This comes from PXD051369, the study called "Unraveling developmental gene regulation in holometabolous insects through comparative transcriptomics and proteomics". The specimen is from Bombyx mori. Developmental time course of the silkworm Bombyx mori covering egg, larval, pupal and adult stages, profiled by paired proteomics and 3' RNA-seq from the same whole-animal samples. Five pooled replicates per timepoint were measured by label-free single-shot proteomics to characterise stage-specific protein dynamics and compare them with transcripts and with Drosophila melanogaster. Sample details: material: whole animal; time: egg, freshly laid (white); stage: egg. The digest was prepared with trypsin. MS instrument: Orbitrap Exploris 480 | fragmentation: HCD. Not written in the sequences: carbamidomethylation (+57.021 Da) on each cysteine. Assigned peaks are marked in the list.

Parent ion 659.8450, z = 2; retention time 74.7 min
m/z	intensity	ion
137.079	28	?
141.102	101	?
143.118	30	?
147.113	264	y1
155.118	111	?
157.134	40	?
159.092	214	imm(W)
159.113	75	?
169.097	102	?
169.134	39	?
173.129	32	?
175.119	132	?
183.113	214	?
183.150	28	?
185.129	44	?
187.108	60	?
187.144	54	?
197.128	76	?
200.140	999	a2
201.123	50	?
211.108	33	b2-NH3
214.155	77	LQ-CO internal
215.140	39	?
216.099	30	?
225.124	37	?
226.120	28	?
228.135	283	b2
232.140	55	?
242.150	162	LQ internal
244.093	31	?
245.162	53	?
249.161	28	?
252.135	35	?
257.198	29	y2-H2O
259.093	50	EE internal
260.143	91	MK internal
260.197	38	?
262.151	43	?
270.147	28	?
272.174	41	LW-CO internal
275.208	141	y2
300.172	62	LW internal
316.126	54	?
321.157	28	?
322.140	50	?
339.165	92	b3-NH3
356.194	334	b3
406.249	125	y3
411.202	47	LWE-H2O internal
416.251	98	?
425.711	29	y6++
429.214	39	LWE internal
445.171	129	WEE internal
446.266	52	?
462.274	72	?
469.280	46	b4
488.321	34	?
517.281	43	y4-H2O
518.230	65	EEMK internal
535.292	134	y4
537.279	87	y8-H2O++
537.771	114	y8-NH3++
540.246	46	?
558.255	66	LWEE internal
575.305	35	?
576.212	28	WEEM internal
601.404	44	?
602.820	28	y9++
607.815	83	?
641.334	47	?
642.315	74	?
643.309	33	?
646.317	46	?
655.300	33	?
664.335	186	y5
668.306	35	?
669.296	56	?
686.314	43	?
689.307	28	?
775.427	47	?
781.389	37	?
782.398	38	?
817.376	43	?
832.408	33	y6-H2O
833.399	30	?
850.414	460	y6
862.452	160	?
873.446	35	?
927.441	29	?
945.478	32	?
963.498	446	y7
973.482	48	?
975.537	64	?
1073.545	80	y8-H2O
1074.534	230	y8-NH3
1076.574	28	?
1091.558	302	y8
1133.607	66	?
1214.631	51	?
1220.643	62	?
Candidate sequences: {"NLQLWEEMKK": 0.99}
PTMs: none | Mass error: +0.3 ppm | Matched intensity: 62% | Backbone bonds with an ion: 9 of 9 | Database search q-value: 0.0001 | Measured neutral mass: 1317.675 Da